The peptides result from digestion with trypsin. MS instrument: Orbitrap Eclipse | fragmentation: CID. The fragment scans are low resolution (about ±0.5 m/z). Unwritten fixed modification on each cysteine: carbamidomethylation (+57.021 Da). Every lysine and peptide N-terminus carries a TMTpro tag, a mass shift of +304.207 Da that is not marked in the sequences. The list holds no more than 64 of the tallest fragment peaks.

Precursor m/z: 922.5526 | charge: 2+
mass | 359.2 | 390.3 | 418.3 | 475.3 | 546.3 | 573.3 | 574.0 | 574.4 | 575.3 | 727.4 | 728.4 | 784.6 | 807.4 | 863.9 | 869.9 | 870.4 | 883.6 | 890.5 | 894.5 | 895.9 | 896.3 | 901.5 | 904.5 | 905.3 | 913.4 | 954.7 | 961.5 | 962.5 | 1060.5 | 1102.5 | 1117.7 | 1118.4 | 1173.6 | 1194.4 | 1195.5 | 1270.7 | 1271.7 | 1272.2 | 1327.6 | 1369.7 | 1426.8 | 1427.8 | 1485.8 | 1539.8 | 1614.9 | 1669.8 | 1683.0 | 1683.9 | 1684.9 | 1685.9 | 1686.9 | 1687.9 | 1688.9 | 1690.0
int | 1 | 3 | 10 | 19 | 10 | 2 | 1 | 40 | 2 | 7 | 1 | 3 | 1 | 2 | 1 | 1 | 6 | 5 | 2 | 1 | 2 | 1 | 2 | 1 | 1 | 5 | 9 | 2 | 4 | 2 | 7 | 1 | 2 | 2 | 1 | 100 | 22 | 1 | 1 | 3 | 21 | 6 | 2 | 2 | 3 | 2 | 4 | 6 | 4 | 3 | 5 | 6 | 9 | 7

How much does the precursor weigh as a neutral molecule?
Neutral mass: 1843.091 Da; formula: (m/z − 1.00728) × 2.

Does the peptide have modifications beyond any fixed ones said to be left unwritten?
Modifications to report: none.

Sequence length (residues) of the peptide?
15 residues in total.

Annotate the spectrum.
390.3: a1, 418.3: b1, 475.3: b2, 546.3: a3, 574.4: b3, 575.3: b3 isotope, 727.4: y7, 728.4: y7 isotope, 784.6: b5, 883.6: b6, 890.5: y8, 954.7: b7, 961.5: y9, 962.5: y9 isotope, 1060.5: y10, 1117.7: b8, 1173.6: y11, 1270.7: y12, 1271.7: y12 isotope, 1369.7: y13, 1426.8: y14, 1427.8: y14 isotope

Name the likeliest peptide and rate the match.
  LGVPLVAYPAAELAR (secure, 99%)